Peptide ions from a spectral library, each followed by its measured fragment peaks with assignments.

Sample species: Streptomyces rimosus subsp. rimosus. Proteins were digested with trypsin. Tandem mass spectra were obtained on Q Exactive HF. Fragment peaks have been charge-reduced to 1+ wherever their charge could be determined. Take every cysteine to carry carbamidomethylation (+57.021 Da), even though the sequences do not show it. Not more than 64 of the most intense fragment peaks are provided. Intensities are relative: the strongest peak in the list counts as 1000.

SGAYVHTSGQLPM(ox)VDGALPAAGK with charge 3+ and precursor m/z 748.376
(159.092,131)
(169.098,88) (int(PA))
(171.112,65)
(173.128,56)
(175.086,72)
(175.120,237)
(181.097,105)
(185.129,90) (int(AL))
(185.164,70)
(201.123,61)
(204.135,138) (y2+)
(213.160,78)
(216.097,68) (b3+)
(225.099,174)
(240.134,95) (int(PAA))
(242.150,82) (int(QL))
(245.097,415) (int(PM(ox)))
(275.172,181) (y3+)
(286.138,60)
(300.156,54)
(315.167,82)
(338.184,92) (int(VHT))
(341.220,103)
(344.163,135) (int(PM(ox)V))
(371.194,56)
(420.200,58)
(443.263,731) (y5+)
(459.191,200) (int(PM(ox)VD))
(511.229,82)
(556.347,102) (y6+)
(568.800,72)
(615.289,164) (b6+)
(624.313,148)
(627.388,128) (y7+)
(648.347,71)
(684.409,264) (y8+)
(700.340,113)
(716.333,103) (b7+)
(731.384,123)
(732.364,111)
(772.357,74)
(799.436,394) (y9+)
(816.442,78)
(853.434,58)
(860.388,125) (b9+)
(877.423,137)
(885.452,129)
(898.502,312) (y10+)
(945.481,114)
(949.442,109)
(960.458,89) (a10+)
(981.537,62) (y11-CH4SO+)
(988.450,724) (b10+)
(1005.459,62)
(1013.437,144)
(1044.540,227)
(1073.534,91) (a11+)
(1078.593,314) (y12-CH4SO+)
(1079.573,72)
(1101.536,655) (b11+)
(1118.524,108)
(1136.584,56)
(1142.592,1000) (y12+)
(1483.680,63)
ID confidence: 99%